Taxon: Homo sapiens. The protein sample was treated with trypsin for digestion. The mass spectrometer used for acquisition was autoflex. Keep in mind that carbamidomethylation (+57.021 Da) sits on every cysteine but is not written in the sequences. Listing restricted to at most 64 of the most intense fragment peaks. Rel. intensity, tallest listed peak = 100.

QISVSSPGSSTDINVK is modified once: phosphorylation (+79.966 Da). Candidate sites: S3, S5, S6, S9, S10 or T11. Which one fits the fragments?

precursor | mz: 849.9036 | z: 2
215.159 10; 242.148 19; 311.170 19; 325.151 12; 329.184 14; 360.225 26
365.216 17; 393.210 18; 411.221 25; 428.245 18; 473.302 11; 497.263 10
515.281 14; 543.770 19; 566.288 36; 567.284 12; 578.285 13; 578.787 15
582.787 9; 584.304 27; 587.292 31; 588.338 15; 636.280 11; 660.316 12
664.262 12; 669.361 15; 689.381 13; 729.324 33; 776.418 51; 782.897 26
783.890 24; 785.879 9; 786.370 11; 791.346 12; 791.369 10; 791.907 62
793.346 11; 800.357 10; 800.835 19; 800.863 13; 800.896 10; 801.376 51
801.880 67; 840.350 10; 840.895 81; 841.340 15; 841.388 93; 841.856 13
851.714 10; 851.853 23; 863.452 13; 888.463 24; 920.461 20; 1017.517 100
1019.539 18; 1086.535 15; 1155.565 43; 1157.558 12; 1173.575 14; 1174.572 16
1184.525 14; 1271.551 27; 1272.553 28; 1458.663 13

The modification is placed on S6, which gives QISVSS(+79.97)PGSSTDINVK. Putting the modification on S6 matches b5 at 515.281 and y11 at 1184.525; putting it on S5 does not. Placement on S6 fits b4 at 428.245, y11 at 1184.525 and y12 at 1271.551; placement on S3 does not. The signal assigned to y8 at 863.452, y9 at 920.461 and y10 at 1017.517 is compatible with S6 and not with S9.

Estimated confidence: 99%
Peak assignments: {"b2": 242.148, "b3-H2O": 311.170, "b3": 329.184, "y3": 360.225, "b4-NH3": 411.221, "b4": 428.245, "y4": 473.302, "b5-H2O": 497.263, "b5": 515.281, "y11-H3PO4++": 543.770, "b6-H3PO4": 584.304, "y12-H3PO4++": 587.292, "y5": 588.338, "y12++": 636.280, "b6-H2O": 664.262, "y6": 689.381, "y14++": 729.324, "y7": 776.418, "y15++": 785.879, "precursor-H3PO4++": 800.896, "precursor-H2O++": 840.895, "precursor-NH3++": 841.388, "y8": 863.452, "y9": 920.461, "y10": 1017.517, "y11-H3PO4": 1086.535, "y12-H3PO4": 1173.575, "y12-H3PO4 13C": 1174.572, "y11": 1184.525, "y12": 1271.551, "y12 13C": 1272.553}